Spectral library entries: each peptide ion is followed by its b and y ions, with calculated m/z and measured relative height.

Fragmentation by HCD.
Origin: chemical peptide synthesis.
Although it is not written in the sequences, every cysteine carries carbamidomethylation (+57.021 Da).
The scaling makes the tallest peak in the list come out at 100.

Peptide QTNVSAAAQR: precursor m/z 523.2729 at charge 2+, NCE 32
175.119 / 8 y1
230.114 / 10 b2
303.178 / 3 y2
344.156 / 4 b3
374.215 / 8 y3
443.225 / 2 b4
445.252 / 18 y4
516.289 / 27 y5
603.321 / 100 y6
702.389 / 20 y7
816.432 / 41 y8
917.480 / 8 y9

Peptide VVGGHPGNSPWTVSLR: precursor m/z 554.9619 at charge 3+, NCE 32
175.119 / 15 y1
199.144 / 34 b2
256.166 / 2 b3
288.203 / 4 y2
375.235 / 33 y3
403.201 / 4 b9^2
429.745 / 22 y7^2
450.246 / 17 b5
451.728 / 4 b10^2
474.303 / 42 y4
544.767 / 2 b11^2
547.299 / 1 b6
575.351 / 100 y5
595.291 / 2 b12^2
604.320 / 1 b7
607.320 / 21 y11^2
675.849 / 10 y12^2
718.363 / 8 b8
732.871 / 90 y14^2
761.430 / 39 y6
782.405 / 41 y15^2
805.395 / 33 b9
858.483 / 32 y7
902.448 / 1 b10
945.515 / 7 y8
1059.558 / 4 y9
1088.527 / 4 b11
1116.580 / 9 y10
1189.575 / 1 b12
1213.632 / 69 y11

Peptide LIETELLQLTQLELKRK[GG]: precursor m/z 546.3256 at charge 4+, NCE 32
227.175 / 17 b2
261.156 / 4 y1
329.722 / 2 y4^2
356.218 / 10 b3
394.243 / 1 y5^2
414.922 / 2 y9^3
417.257 / 9 y2
450.785 / 8 y6^2
457.266 / 9 b4
495.303 / 1 y11^3
514.814 / 13 y7^2
545.352 / 9 y3
565.338 / 74 y8^2
586.308 / 40 b5
621.880 / 100 y9^2
658.436 / 12 y4
685.909 / 85 y10^2
699.392 / 33 b6
742.451 / 33 y11^2
787.478 / 22 y5
798.993 / 9 y12^2
812.476 / 5 b7
863.515 / 7 y13^2
883.519 / 3 b15^2
900.562 / 16 y6
914.039 / 5 y14^2
978.560 / 1 y15^2
1028.621 / 8 y7
1129.669 / 9 y8
1242.753 / 2 y9

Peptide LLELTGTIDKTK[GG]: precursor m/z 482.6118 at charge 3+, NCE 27
131.081 / 5 y1^2
227.175 / 81 b2
261.156 / 52 y1
356.218 / 31 b3
359.708 / 10 y5^2
362.203 / 14 y2
410.232 / 12 y6^2
438.743 / 4 y7^2
469.302 / 5 b4
489.267 / 20 y8^2
490.298 / 21 y3
545.809 / 14 y9^2
605.325 / 100 y4
610.330 / 24 y10^2
627.371 / 7 b6
666.872 / 23 y11^2
718.409 / 51 y5
728.419 / 10 b7
819.457 / 25 y6
876.479 / 47 y7
977.526 / 45 y8
1090.610 / 5 y9

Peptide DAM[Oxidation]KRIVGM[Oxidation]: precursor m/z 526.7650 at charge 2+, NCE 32
166.053 / 72 y1
187.071 / 41 b2
223.075 / 100 y2
309.655 / 2 b5^2
322.143 / 21 y3
334.107 / 14 b3
360.215 / 6 y6^2
366.197 / 9 b6^2
415.731 / 21 b7^2
433.733 / 43 y7^2
435.227 / 6 y4
444.242 / 9 b8^2
469.252 / 46 y8^2
591.328 / 36 y5
618.303 / 17 b5
719.423 / 47 y6
731.387 / 20 b6
830.455 / 37 b7
866.459 / 11 y7
887.477 / 21 b8

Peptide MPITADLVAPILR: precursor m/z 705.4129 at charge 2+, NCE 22
175.119 / 9 y1
229.101 / 18 b2
288.203 / 3 y2
342.185 / 76 b3
401.287 / 1 y3
443.232 / 31 b4
498.340 / 75 y4
514.269 / 34 b5
569.377 / 100 y5
591.366 / 14 y11^2
629.296 / 34 b6
639.893 / 100 y12^2
668.445 / 87 y6
742.380 / 42 b7
781.529 / 35 y7
841.449 / 51 b8
896.556 / 78 y8
912.486 / 33 b9
967.594 / 54 y9
1068.641 / 97 y10
1122.623 / 2 b11
1181.725 / 30 y11
1235.707 / 4 b12
1278.778 / 8 y12

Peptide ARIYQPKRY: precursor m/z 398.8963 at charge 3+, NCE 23
228.146 / 2 b2
282.169 / 32 y4^2
316.679 / 13 b5^2
338.182 / 5 y2
341.230 / 9 b3
427.730 / 3 y6^2
466.277 / 8 y3
484.272 / 10 y7^2
504.293 / 45 b4
563.330 / 100 y4
632.352 / 22 b5
691.389 / 3 y5

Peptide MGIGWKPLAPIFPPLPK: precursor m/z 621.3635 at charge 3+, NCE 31
147.113 / 7 y1
189.069 / 17 b2
244.166 / 31 y2
276.181 / 10 y5^2
302.153 / 8 b3
349.715 / 3 y6^2
357.250 / 5 y3
359.175 / 4 b4
385.705 / 1 b7^2
454.302 / 16 y4
454.784 / 44 y8^2
490.302 / 3 y9^2
526.292 / 9 b10^2
545.254 / 12 b5
551.355 / 100 y5
656.368 / 1 b12^2
659.418 / 6 y12^2
673.349 / 6 b6
698.424 / 75 y6
753.421 / 1 b14^2
770.402 / 5 b7
780.969 / 4 y14^2
811.508 / 16 y7
837.511 / 2 y15^2
866.021 / 10 y16^2
883.486 / 8 b8
908.560 / 42 y8
954.523 / 47 b9
979.598 / 4 y9
1092.682 / 1 y10
1164.660 / 7 b11
1189.734 / 23 y11

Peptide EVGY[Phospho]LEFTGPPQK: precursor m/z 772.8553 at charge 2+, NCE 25
147.113 / 6 y1
229.118 / 21 b2
275.171 / 3 y2
372.224 / 5 y3
469.277 / 51 y4
526.298 / 65 y5
529.169 / 14 b4
627.346 / 52 y6
642.253 / 11 b5
658.800 / 29 y11^2
771.296 / 13 b6
774.414 / 100 y7
903.457 / 64 y8
918.365 / 6 b7
1016.541 / 85 y9
1076.434 / 5 b9
1259.571 / 6 y10
1316.592 / 56 y11

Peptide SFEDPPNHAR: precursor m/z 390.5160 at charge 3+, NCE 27
175.119 / 2 y1
235.108 / 7 b2
246.156 / 2 y2
297.659 / 10 y5^2
346.185 / 100 y6^2
383.215 / 3 y3
403.699 / 4 y7^2
468.220 / 2 y8^2
497.258 / 4 y4
594.311 / 24 y5
691.363 / 12 y6

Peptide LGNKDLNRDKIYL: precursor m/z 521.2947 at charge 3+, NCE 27
132.102 / 33 y1
171.113 / 17 b2
295.165 / 83 y2
517.803 / 50 y8^2
528.278 / 33 b5
575.317 / 17 y9^2
577.817 / 67 b10^2
634.359 / 83 b11^2
639.364 / 17 y10^2
696.386 / 33 y11^2
715.891 / 50 b12^2
724.896 / 100 y12^2

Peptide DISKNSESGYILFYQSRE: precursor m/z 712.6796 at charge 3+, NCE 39
148.060 / 25 y1
229.118 / 17 b2
304.162 / 12 y2
316.150 / 4 b3
391.194 / 26 y3
444.245 / 3 b4
519.252 / 44 y4
558.288 / 9 b5
645.320 / 7 b6
682.315 / 91 y5
774.363 / 5 b7
829.384 / 100 y6
918.416 / 27 b9
942.468 / 67 y7
1055.552 / 13 y8
1081.480 / 18 b10
1194.564 / 5 b11

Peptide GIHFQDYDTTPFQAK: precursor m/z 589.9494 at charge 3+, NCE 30
147.113 / 3 y1
171.113 / 1 b2
218.150 / 3 y2
295.668 / 25 y5^2
308.172 / 15 b3
346.208 / 7 y3
349.666 / 2 b6^2
431.198 / 3 b7^2
455.240 / 7 b4
488.712 / 3 b8^2
493.277 / 11 y4
539.235 / 4 b9^2
583.299 / 7 b5
590.330 / 100 y5
691.377 / 11 y6
698.326 / 22 b6
792.425 / 10 y7
799.368 / 1 y13^2
861.389 / 10 b7
907.452 / 7 y8
976.416 / 14 b8
1077.464 / 5 b9
1178.511 / 2 b10